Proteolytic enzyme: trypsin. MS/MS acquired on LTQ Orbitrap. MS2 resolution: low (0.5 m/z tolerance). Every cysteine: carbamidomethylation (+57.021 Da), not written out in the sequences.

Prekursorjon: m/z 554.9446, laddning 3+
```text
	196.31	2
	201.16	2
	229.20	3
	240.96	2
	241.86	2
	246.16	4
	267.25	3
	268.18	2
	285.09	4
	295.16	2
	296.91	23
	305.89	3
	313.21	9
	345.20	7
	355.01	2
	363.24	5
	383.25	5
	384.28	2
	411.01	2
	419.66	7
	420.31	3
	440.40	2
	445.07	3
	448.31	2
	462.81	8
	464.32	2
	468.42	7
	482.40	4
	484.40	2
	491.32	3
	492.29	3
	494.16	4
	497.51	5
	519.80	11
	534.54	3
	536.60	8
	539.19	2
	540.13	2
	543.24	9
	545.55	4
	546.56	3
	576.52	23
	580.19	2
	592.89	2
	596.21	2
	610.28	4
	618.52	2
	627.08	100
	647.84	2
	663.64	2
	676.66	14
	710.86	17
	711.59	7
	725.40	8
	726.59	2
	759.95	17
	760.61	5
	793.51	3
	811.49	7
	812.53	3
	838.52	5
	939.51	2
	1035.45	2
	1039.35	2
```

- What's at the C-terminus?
  R = arginine.

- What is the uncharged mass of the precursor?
  1661.812 Da, where the mass equals 3 times (m/z − 1.00728).

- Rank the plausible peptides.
  GSS[Phospho]VTLSIIDQHVAR
Confidence: probable, 95%

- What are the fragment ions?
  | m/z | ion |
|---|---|
| 246.16 | y2 |
| 345.20 | y3 |
| 482.40 | y4 |
| 610.28 | y5 |
| 725.40 | y6 |
| 363.24 | y6^2 |
| 838.52 | y7 |
| 419.66 | y7^2 |
| 519.80 | y9^2 |
| 576.52 | y10^2 |
| 627.08 | y11^2 |
| 676.66 | y12^2 |
| 759.95 | y13^2 |
| 464.32 | y4-H2O |
| 710.86 | y13-H3PO4^2 |
| 494.16 | b5-H2O |
| 1035.45 | b10-H2O |
| 313.21 | b4-H3PO4 or b6^2 |
| 726.59 | y6 M+1 |